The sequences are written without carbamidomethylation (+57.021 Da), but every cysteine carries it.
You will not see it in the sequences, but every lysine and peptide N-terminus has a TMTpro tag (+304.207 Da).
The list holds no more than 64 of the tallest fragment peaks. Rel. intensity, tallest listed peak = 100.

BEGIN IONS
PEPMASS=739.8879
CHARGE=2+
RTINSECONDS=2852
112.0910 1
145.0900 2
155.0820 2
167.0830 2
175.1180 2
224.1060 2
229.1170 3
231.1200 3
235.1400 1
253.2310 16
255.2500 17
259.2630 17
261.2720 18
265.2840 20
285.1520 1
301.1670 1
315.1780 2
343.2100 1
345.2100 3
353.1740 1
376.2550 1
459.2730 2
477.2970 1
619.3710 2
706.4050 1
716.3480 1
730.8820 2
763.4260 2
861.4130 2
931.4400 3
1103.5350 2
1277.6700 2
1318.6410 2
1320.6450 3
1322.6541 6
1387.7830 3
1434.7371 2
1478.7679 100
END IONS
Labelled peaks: 175.1180: y1 +R, 459.2730: y5, 716.3480: y7 +PC, 931.4400: y10 +ASG, 1103.5350: y12 +TA, 376.2550: b1 +A, 477.2970: b2 +T, 619.3710: b4 +AA, 706.4050: b5 +S, 763.4260: b6 +G, 730.8820: prec-H2O++, 1478.7679: prec
Sequence: ATAASGPCVGGAR [90%]
Mods: only the fixed ones; Chemical formula: C54[13C]7H104N18[15N]2O20S; Calculated monoisotopic mass: 1477.7632 Da; Protein: Nucleoporin NDC1 (Ndc1, A0A8C2N207); Taxon: Cricetulus griseus; Measured neutral mass: 1477.761 Da; Residues the ladder does not order: P7-C8, V9-A12

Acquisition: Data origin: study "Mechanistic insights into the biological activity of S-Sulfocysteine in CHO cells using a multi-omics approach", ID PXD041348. Sample species: Cricetulus griseus. Sample details: run type: fraction series; strain: CHO-K1 GS; material: cells; extract: tryptic peptides, high pH reversed-phase fraction; fraction: fraction 2. Protein digestion was performed with trypsin. Source instrument: timsTOF Pro.